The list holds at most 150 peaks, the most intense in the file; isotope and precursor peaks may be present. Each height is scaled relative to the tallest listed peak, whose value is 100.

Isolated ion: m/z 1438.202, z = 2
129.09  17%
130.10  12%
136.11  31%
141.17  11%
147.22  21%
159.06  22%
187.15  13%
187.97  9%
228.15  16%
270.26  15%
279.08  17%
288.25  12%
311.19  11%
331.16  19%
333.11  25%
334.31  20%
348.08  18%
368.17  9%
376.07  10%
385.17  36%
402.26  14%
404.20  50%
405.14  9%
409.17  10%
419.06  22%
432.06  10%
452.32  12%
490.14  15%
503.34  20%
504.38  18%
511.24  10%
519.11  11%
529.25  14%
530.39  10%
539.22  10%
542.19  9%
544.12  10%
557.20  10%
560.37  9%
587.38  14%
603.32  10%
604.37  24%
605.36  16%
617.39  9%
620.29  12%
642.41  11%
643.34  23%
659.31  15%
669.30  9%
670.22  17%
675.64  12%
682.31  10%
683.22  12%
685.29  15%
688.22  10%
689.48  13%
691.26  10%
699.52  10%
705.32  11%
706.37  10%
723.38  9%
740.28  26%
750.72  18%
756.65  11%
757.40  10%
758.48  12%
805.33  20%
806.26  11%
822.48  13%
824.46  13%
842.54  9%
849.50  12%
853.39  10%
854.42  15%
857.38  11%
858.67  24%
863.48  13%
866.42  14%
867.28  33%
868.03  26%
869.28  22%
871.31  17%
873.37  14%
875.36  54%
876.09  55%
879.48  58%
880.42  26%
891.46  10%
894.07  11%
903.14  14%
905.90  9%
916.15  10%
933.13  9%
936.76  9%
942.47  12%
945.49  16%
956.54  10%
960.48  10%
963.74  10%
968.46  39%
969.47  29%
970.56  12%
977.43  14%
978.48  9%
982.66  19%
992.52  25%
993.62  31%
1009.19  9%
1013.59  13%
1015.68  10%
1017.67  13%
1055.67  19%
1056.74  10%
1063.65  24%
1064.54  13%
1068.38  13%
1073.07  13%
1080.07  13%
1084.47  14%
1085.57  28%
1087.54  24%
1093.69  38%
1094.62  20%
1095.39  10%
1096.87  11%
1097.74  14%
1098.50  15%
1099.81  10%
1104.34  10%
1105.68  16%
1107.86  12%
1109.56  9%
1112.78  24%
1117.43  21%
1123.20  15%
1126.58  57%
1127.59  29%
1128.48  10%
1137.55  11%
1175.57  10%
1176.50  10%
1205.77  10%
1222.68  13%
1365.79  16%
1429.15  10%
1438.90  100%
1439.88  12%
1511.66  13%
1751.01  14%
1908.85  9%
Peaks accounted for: 147.22 (y1+) | 333.11 (y2+) | 404.20 (y3+) | 503.34 (y4+) | 604.37 (y5+) | 822.48 (y6+) | 879.48 (y7+) | 992.52 (y8+) | 1063.65 (y9+) | 1365.79 (y13+) | 875.36 (y17++) | 1093.69 (y21++) | 853.39 (b7+) | 968.46 (b8+) | 1055.67 (b9+) | 1126.58 (b10+) | 129.09 (y1-H2O+) | 1109.56 (b10-NH3+) | 1098.50 (a10+) | 1429.15 (parent-H2O++) | 159.06 (immonium W) | 405.14 (y3+ 13C) | 880.42 (y7+ 13C) | 969.47 (b8+ 13C) | 1056.74 (b9+ 13C) | 1064.54 (y9+ 13C) | 1127.59 (b10+ 13C)
Proposed peptide: YVLTGRYDSAPATDGSGTALGW(diox)TVAWK
Estimated confidence: high, 90%
PTMs: dioxidation on W22; Chemical formula: C129H191N33O42; Calculated mass: 2874.3824 Da; Matched intensity: 27%; Bonds covered: 15 of 26; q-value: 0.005; Protein: Streptavidin (P22629); Order taken from the database: Y1-R6, P11-D14, G15-T18

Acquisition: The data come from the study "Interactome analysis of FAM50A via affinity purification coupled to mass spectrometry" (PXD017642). The sample under study is from Homo sapiens. The sample: strain: HEK-293T/17; material: cells, whole-cell extract; extract: streptavidin affinity purification, on-bead tryptic digest. Cleaved with trypsin. Instrument and fragmentation method: Orbitrap Fusion, HCD. Fragment masses are of low resolution, good to about 0.5 m/z.